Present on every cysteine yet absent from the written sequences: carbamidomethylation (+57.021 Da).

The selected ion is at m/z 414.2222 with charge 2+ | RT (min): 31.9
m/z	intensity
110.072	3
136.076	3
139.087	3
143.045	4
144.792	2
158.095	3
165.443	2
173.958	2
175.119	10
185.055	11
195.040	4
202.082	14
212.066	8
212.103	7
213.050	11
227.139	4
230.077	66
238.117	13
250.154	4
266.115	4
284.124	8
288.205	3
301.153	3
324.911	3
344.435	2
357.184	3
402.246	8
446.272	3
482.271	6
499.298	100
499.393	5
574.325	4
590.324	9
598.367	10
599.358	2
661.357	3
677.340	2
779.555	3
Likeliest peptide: DNVPNLR
Est. probability: 0.99
Mods: none
Molecular formula: C34H58N12O12
Calculated mass: 826.4297 Da
Share of listed intensity explained: 71%
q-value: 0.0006
Protein: Low-density lipoprotein receptor-related protein 2 (LRP2, P98164)
Protein positions: 1999-2005
Measured neutral mass: 826.430 Da
Order taken from the database: D1-N2
Ion assignments:
110.072	3	n/a
136.076	3	n/a
139.087	3	n/a
143.045	4	n/a
144.792	2	n/a
158.095	3	y1-17
165.443	2	n/a
173.958	2	n/a
175.119	10	y1
185.055	11	n/a
195.040	4	n/a
202.082	14	a2
212.066	8	b2-18
212.103	7	int(PN)
213.050	11	b2-17
227.139	4	n/a
230.077	66	b2
238.117	13	n/a
250.154	4	y4^2+
266.115	4	n/a
284.124	8	n/a
288.205	3	y2
301.153	3	a3
324.911	3	n/a
344.435	2	n/a
357.184	3	n/a
402.246	8	y3
446.272	3	n/a
482.271	6	y4-17
499.298	100	y4
499.393	5	n/a
574.325	4	n/a
590.324	9	n/a
598.367	10	y5
599.358	2	n/a
661.357	3	n/a
677.340	2	n/a
779.555	3	n/a

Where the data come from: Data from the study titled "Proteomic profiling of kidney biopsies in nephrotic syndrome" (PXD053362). The sample is from Homo sapiens. Experimental condition: material: laser-microdissected kidney biopsy tissue (FFPE); clinical group: idiopathic nephrotic syndrome. Proteolysis: trypsin. Data were collected with HCD fragmentation on Orbitrap Exploris 480.